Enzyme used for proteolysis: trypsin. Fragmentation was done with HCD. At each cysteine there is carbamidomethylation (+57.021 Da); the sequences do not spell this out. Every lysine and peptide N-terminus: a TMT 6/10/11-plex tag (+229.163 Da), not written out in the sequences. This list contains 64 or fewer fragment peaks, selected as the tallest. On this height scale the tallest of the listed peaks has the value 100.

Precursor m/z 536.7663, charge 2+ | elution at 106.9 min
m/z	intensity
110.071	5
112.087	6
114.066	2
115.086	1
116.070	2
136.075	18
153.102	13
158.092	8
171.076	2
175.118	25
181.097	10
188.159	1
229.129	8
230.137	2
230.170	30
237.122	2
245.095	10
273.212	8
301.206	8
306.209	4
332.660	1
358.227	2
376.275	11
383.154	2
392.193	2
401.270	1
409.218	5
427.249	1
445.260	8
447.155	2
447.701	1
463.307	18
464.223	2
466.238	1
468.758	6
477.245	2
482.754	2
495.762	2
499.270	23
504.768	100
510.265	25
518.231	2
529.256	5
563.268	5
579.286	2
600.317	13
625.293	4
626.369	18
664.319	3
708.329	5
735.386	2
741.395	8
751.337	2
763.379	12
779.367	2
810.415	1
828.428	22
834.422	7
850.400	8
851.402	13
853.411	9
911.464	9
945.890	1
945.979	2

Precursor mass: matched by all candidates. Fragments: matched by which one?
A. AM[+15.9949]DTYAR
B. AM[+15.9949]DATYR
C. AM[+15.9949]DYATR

Which one? A, AM[+15.9949]DTYAR. Matching b and y ions: 7 for A, 5 for B and 5 for C.

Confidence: 98%
What each peak is: 112.087 is immonium R-NH3 | 136.075 is immonium Y | 158.092 is y1-NH3+ | 175.118 is y1+ | 229.129 is y2-NH3+ | 230.170 is cleaved tag | 273.212 is a1+ | 301.206 is b1+ | 392.193 is y3-NH3+ | 409.218 is y3+ | 499.270 is b3-CH4SO+ | 504.768 is prec-CH4SO++ | 510.265 is y4+ | 563.268 is b3+ | 600.317 is b4-CH4SO+ | 625.293 is y5+ | 664.319 is b4+ | 708.329 is y6-CH4SO+ | 763.379 is b5-CH4SO+ | 834.422 is b6-CH4SO+